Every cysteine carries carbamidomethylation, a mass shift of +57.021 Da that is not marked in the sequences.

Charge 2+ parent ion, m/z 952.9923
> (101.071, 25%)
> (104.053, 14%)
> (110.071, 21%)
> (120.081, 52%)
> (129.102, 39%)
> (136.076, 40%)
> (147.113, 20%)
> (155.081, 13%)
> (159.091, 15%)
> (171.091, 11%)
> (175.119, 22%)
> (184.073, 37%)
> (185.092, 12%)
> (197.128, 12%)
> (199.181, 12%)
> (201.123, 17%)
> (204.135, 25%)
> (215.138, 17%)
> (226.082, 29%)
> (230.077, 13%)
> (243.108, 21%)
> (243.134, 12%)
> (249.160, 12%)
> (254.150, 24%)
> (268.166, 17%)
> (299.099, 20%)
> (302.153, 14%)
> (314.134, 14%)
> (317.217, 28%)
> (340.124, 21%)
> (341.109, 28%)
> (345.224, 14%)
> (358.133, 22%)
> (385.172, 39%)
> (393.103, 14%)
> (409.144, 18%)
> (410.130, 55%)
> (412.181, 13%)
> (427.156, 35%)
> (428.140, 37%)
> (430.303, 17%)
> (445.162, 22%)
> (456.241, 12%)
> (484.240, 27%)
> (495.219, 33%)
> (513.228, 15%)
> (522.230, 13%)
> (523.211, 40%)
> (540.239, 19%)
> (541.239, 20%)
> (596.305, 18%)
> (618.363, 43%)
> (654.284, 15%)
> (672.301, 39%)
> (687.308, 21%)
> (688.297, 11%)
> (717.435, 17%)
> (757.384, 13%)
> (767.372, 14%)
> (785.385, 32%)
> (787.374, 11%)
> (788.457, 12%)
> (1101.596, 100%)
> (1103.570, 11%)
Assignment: QNDSIFVPSEAVGMIIGK, probability 0.99
Mods: none
Monoisotopic mass: 1903.9713 Da
Matched intensity: 55%
Source protein: Far upstream element-binding protein 2 (NCU09352, Q7S2N6)
Neutral mass: 1903.970 Da
Assignments: 1101.596 (y11) | 120.081 (imm(F)) | 618.363 (y6) | 129.102 (y1-H2O) | 385.172 (internal PSEA) | 428.140 (b4-NH3) | 427.156 (b4-H2O) | 226.082 (b2-NH3) | 341.109 (b3-NH3) | 317.217 (y3) | 484.240 (internal PSEAV) | 204.135 (y2) | 101.071 (a1) | 445.162 (b4) | 358.133 (b3) | 687.308 (b6-H2O) | 243.108 (b2) | 340.124 (b3-H2O) | 147.113 (y1) | 540.239 (b5-H2O) | 430.303 (y4) | 717.435 (y7) | 201.123 (internal SI) | 314.134 (internal PSE) | 104.053 (imm(M)) | 302.153 (internal GMI) | 230.077 (internal ND) | 197.128 (internal VP) | 185.092 (internal PS) | 788.457 (y8) | 688.297 (b6-NH3) | 787.374 (b7-NH3)

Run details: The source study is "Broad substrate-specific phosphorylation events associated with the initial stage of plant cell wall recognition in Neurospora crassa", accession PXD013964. Sample source (organism): Neurospora crassa. Sample conditions: strain: FGSC 2489; genotype: wild type; medium: Vogel's salts, pre-grown on 2% sucrose; treatment: glucomannodextrins; dose: 2 mM; time: 2 minute. Enzymatic digestion was performed using trypsin. Acquired on Q Exactive.